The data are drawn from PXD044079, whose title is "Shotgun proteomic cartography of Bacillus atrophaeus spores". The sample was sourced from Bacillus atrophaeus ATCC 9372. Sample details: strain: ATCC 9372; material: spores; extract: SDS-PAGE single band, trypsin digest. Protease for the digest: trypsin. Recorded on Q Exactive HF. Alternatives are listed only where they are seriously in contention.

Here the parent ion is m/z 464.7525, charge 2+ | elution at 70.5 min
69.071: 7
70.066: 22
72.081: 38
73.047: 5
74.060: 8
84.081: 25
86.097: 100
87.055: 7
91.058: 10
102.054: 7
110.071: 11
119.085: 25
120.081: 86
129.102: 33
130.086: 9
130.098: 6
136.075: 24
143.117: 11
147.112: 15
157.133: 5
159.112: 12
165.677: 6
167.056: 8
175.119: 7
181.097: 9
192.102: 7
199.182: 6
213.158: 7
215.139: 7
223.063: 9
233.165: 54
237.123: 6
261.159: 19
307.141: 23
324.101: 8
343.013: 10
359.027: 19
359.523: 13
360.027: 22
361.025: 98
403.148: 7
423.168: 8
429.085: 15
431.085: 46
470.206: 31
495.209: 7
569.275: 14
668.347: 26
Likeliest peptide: FLVVYC(cam)K
Match confidence: very strong, 99%
Modified residues: carbamidomethylation on C6
Formula: C45H69N9O10S
Mass error: +1.8 ppm
Cleavages seen: 5 of 6
Organism: Bacillus atrophaeus
Neutral mass: 927.490 Da
Annotation:
72.081,imm V
84.081,imm K-17
86.097,imm L/I
120.081,imm F
129.102,y1-18
130.086,y1-17
136.075,imm Y
147.112,y1
213.158,LV internal
233.165,a2
261.159,b2
307.141,y2
324.101,YC(cam) internal
423.168,VYC(cam) internal
470.206,y3
569.275,y4
668.347,y5